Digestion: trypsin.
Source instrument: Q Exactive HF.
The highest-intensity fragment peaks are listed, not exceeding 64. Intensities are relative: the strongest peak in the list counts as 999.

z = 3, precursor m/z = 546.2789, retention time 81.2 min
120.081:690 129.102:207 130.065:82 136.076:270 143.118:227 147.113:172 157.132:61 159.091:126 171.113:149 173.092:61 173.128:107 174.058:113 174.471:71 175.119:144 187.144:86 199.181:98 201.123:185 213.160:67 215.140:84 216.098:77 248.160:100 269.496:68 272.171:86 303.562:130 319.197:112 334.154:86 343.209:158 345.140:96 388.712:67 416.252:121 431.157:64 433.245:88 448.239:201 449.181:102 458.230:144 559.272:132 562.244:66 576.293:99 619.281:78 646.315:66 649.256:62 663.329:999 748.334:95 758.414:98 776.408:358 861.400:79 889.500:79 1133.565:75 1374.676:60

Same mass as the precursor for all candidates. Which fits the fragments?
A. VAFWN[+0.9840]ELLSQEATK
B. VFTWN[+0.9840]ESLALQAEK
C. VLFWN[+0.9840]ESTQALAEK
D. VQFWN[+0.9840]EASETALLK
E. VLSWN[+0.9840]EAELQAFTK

A, which is VAFWN[+0.9840]ELLSQEATK. The number of matched b and y ions is 14 for A, 1 for B, 2 for C, 2 for D and 4 for E.

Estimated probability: 98%
Peak labels: y1 = 147.11, y2 = 248.16, y3 = 319.20, y4 = 448.24, y5 = 576.29, y6 = 663.33, y7 = 776.41, y7^2 = 388.71, y8 = 889.50, y10 = 1133.57, b2 = 171.11, b5 = 619.28, b6 = 748.33, b7 = 861.40, y1-18 = 129.10, y5-17 = 559.27, y6-17 = 646.32, y7-18 = 758.41, a2 = 143.12, internal AT = 173.09, internal LS-28 = 173.13, internal LS = 201.12, internal SQ = 216.10, internal FW = 334.15, internal SQE = 345.14, internal WN[+0.9840]E = 431.16, internal FWN[+0.9840] = 449.18, imm F = 120.08, imm W = 159.09